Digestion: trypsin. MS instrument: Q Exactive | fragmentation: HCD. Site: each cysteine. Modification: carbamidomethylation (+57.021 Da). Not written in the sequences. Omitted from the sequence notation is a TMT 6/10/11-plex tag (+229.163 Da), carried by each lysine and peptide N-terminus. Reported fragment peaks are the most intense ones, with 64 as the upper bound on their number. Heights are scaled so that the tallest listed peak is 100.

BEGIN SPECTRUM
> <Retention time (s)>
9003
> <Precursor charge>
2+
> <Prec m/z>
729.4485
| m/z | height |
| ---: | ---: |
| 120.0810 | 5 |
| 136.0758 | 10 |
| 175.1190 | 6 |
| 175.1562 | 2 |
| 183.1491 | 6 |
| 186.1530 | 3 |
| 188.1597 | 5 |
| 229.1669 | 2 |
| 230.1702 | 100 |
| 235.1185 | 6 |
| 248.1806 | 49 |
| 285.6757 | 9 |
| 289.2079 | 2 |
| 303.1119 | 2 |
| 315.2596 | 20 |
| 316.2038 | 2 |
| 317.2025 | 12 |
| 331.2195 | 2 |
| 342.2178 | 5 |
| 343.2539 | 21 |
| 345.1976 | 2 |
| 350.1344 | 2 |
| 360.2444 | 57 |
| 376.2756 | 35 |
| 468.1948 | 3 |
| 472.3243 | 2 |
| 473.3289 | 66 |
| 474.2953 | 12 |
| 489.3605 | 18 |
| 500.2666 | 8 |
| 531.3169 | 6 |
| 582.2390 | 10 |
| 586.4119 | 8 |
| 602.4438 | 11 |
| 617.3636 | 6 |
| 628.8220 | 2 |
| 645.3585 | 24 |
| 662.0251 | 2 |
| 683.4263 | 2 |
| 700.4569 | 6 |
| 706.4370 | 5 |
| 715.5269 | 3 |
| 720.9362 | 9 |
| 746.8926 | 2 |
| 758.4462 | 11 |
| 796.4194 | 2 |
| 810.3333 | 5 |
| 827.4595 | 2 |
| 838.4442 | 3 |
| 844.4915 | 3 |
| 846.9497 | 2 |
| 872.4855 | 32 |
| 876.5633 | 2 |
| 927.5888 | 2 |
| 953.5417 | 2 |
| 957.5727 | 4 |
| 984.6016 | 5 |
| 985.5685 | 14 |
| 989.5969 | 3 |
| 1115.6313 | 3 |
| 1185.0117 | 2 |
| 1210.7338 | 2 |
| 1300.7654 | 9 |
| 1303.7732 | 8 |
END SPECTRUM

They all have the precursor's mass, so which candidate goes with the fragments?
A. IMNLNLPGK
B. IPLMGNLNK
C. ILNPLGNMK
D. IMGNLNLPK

Best fit: D
Matched fragment ions of the b and y series: 5 for A, 3 for B, 3 for C and 13 for D.

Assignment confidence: 99%
Ions assigned: tag ion (230.1702) | y2 (473.3289) | y1 (376.2756) | b6 (872.4855) | b4 (645.3585) | b1 (343.2539) | a1 (315.2596) | b7 (985.5685) | b2 (474.2953) | b5 (758.4462) | precursor-17^2 (720.9362) | y3 (586.4119) | a4 (617.3636) | b3 (531.3169) | y4 (700.4569) | y7 (984.6016) | y4-17^2 (342.2178) | a7 (957.5727) | a6 (844.4915) | y4-17 (683.4263) | y6 (927.5888) | MGN internal (303.1119)